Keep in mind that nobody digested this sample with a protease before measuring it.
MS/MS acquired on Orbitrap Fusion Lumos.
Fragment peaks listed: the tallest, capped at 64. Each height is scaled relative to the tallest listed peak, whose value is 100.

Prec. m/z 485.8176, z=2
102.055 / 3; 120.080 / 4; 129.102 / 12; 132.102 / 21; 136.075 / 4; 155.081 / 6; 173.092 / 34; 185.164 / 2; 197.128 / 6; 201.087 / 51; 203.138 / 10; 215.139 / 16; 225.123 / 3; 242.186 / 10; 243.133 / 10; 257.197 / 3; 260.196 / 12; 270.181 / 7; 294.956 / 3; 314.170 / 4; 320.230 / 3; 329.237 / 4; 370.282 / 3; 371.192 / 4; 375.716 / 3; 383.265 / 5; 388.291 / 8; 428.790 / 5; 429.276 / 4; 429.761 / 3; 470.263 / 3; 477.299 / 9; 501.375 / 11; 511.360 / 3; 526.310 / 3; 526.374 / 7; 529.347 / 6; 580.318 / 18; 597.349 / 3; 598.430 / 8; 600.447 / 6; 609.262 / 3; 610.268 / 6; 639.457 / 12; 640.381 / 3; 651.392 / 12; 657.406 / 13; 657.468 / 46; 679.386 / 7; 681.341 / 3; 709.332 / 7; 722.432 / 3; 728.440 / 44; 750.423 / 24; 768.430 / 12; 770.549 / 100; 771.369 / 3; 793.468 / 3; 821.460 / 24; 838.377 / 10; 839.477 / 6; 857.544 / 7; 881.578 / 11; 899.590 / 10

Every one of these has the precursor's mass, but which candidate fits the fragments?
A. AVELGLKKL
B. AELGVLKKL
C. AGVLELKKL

AELGVLKKL, labeled B.

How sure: very strong, 99%
Ion assignments:
- 132.102: y1 +L
- 260.196: y2 +K
- 388.291: y3 +K
- 501.375: y4 +L
- 600.447: y5 +V
- 657.468: y6 +G
- 329.237: y6++
- 770.549: y7 +L
- 899.590: y8 +E
- 201.087: b2 +AE
- 314.170: b3 +L
- 371.192: b4 +G
- 470.263: b5 +V
- 242.186: y2-H2O
- 370.282: y3-H2O
- 881.578: y8-H2O
- 173.092: a2
- 477.299: parent-NH3++
- 215.139: int(EL-CO)
- 225.123: int(EL-H2O)
- 243.133: int(EL)
- 257.197: int(KK)
- 270.181: int(LGV)
- 383.265: int(LGVL)
- 102.055: immonium E